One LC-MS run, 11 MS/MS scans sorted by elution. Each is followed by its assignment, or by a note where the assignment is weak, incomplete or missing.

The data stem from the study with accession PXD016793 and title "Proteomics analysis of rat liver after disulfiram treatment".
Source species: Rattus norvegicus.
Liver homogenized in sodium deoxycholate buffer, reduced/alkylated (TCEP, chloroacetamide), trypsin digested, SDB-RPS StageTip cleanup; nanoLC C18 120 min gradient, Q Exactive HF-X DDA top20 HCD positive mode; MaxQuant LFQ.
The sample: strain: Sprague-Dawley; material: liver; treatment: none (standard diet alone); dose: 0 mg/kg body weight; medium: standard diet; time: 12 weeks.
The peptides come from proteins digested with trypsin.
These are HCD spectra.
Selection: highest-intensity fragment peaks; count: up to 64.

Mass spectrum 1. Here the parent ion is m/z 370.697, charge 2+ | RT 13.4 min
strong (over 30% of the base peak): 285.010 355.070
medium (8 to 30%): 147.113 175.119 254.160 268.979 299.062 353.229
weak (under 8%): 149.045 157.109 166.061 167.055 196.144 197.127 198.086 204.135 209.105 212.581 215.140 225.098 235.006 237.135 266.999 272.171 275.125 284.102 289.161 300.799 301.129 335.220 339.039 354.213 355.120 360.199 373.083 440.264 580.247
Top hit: no confident match

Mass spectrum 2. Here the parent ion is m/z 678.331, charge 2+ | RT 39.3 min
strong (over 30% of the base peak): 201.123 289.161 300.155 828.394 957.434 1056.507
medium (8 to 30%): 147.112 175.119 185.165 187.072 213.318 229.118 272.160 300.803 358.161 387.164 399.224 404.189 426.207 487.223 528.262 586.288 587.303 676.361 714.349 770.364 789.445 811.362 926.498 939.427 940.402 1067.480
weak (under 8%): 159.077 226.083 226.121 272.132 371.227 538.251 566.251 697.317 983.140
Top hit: EGLVTM(ox)AEFSQK (confidence 40%) or none of these (confidence 60%)
Interpreted peaks: b3 = 300.155; y8 = 957.434; y9 = 1056.507; y8-17 = 940.402; y1 = 147.112; a3 = 272.160; b4 = 399.224; b2 = 187.072; y8-18 = 939.427; a4 = 371.227; a2 = 159.077

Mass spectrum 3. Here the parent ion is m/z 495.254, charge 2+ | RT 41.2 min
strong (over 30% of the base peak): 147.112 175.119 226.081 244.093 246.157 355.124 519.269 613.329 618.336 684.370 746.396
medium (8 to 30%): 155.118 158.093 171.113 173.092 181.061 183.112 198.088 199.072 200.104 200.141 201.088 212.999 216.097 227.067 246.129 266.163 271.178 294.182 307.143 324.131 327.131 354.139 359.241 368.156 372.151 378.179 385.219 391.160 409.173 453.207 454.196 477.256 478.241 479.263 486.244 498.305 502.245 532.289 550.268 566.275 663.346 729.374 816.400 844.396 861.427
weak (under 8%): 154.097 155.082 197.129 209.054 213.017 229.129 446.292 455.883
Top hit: no reliable match
Some peaks fit a peptide that may have been co-isolated: QDQVC(cam)IAR, charge 2, m/z 495.25; its peaks: y1 = 175.119; b2 = 244.093; y2 = 246.157; y3 = 359.241; b3 = 372.151; y4 = 519.269; y5 = 618.336; y6 = 746.396; y7 = 861.427

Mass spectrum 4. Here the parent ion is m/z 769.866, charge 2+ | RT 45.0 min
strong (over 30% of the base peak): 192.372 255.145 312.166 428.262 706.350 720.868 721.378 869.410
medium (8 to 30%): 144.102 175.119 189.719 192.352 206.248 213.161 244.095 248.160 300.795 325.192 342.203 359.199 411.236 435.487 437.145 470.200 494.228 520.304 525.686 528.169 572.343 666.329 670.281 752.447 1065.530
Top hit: unidentified

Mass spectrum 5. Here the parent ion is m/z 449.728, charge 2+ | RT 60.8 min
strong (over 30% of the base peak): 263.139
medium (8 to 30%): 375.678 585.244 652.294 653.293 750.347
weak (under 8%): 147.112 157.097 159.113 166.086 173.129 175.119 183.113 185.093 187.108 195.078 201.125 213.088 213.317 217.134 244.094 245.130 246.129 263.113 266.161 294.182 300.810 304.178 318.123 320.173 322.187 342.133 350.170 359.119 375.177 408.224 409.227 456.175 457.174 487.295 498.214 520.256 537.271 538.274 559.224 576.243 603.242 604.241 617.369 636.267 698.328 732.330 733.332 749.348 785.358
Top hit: LSISYC(cam)R (confidence 90%)
PTMs: carbamidomethylation on C6
Taxon: Rattus norvegicus
Residues the ladder does not order: Y5-C6
Interpreted peaks: y4 = 585.244; y6 = 785.358; y5 = 698.328; y1 = 175.119; a2 = 173.129; b2 = 201.125; y3 = 498.214; b2-18 = 183.113; y2-17 = 318.123

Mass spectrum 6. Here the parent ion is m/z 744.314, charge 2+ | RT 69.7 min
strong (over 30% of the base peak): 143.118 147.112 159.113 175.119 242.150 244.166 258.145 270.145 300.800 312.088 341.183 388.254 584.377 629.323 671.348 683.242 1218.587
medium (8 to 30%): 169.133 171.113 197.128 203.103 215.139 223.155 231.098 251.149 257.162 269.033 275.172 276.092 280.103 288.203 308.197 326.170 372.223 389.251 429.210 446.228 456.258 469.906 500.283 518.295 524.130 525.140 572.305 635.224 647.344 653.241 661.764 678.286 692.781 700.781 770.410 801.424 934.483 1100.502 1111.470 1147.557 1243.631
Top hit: unassigned

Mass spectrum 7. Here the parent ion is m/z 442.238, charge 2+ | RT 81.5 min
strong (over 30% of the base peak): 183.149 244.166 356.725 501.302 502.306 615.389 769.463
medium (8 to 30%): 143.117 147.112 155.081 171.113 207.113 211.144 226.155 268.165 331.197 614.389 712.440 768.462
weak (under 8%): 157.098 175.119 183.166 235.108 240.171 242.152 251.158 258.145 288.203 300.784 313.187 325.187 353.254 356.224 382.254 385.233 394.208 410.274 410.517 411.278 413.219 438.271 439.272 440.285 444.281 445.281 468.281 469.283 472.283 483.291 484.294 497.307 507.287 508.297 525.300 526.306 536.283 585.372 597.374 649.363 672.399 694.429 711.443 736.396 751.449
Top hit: FSIM(ox)TLR (confidence 45%) or FSFVDLR (confidence 10%) or none of these (confidence 45%)
More than one peptide fits the precursor and some of the fragments.
Interpreted peaks for the first candidate: a2 = 207.113; y5 = 649.363; y6-64 = 672.399; y4 = 536.283; y5^2+ = 325.187; y6 = 736.396; y1 = 175.119; b2 = 235.108; y5-64 = 585.372; y4-64 = 472.283; y2 = 288.203

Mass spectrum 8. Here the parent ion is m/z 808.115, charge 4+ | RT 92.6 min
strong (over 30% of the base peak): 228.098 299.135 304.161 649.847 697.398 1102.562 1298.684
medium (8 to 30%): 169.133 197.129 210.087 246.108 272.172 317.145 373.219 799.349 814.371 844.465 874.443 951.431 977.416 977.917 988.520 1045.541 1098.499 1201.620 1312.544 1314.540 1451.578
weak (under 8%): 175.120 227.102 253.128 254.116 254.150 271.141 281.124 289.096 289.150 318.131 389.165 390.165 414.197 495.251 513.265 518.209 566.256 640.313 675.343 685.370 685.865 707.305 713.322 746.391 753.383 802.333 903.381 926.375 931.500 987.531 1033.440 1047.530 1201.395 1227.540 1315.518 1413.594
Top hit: no confident match
Some peaks fit a peptide that may have been co-isolated: GSTAPVGGGSFPNITPR, charge 2, m/z 807.91; its peaks: y1 = 175.120; b3 = 246.108; y2 = 272.172; b4 = 317.145; y3 = 373.219; b5 = 414.197; b6 = 513.265; y6 = 697.398; y7 = 844.465; y8 = 931.500; y9 = 988.520; y10 = 1045.541; y11 = 1102.562; y13 = 1298.684

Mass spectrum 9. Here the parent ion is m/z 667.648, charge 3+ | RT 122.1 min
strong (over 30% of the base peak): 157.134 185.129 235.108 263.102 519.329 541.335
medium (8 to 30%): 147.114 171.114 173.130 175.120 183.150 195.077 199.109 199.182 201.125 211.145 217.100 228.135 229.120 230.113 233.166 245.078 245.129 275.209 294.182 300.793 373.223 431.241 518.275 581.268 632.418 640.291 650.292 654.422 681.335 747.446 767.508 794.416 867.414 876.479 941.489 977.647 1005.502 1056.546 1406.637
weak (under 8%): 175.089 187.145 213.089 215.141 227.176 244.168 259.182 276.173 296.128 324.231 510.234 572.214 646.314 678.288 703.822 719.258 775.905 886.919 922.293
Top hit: no reliable match

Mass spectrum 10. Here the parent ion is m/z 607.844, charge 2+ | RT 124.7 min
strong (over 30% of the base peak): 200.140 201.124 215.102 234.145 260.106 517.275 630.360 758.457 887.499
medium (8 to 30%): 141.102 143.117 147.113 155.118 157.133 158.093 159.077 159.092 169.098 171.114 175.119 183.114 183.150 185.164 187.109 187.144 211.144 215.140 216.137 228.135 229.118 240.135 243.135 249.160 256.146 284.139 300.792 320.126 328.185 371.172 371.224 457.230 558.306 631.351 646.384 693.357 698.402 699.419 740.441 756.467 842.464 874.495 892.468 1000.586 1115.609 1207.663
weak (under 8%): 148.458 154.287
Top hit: not identified

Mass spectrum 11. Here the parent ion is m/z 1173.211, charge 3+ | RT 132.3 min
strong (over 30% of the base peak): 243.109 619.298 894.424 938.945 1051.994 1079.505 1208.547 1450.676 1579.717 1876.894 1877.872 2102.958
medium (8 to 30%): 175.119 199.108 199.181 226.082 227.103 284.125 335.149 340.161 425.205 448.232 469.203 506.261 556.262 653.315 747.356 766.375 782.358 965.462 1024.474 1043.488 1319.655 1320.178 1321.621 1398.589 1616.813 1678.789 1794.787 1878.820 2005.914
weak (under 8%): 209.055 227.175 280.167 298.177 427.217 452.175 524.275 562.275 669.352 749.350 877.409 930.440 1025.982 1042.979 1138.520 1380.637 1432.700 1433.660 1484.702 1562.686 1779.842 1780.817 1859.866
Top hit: unknown